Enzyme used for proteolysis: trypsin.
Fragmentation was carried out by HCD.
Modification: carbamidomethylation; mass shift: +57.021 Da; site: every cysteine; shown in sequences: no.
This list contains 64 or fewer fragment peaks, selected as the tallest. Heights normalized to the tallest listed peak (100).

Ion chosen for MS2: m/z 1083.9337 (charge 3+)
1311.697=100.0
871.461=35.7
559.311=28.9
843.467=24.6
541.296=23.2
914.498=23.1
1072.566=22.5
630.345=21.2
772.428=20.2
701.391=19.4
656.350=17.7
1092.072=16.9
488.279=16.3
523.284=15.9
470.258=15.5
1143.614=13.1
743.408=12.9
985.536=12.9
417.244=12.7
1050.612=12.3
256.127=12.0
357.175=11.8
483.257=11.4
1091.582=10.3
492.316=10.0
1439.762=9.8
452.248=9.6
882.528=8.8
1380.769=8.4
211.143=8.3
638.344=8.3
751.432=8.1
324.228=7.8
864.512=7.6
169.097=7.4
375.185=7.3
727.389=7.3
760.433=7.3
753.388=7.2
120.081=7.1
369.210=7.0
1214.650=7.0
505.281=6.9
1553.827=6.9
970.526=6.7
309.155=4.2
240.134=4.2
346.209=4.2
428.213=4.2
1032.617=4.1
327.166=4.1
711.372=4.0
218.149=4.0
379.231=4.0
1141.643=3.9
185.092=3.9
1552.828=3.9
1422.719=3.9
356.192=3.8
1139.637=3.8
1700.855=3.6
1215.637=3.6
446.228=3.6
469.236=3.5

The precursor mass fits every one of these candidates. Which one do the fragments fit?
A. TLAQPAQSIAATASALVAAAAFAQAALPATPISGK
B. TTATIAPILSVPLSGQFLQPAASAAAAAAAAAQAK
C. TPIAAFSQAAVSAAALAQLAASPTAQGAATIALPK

(B)
b and y ions matched in the spectrum: 1 for A, 21 for B and 2 for C.

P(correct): 99%
Labelled peaks:
120.081 imm F
169.097 internal AP
185.092 b2-H2O
211.143 internal PI
218.149 y2
240.134 internal PAA
256.127 b3-H2O
324.228 internal PIL
327.166 internal PAAS
346.209 y3
357.175 b4-H2O
375.185 b4
417.244 y4
469.236 internal PAASAA
470.258 b5-H2O
483.257 internal PLSGQ
488.279 b5
541.296 b6-H2O
559.311 b6
630.345 y7
638.344 b7-H2O
656.350 b7
701.391 y8
711.372 y17-H2O²⁺
751.432 b8-H2O
772.428 y9
843.467 y10
864.512 b9-H2O
882.528 b9
914.498 y11
985.536 y12
1050.612 b11-H2O
1072.566 y13
1091.582 y24²⁺
1143.614 y14
1214.650 y15
1311.697 y16
1422.719 y17-NH3
1439.762 y17
1552.828 y18
1553.827 y18 iso1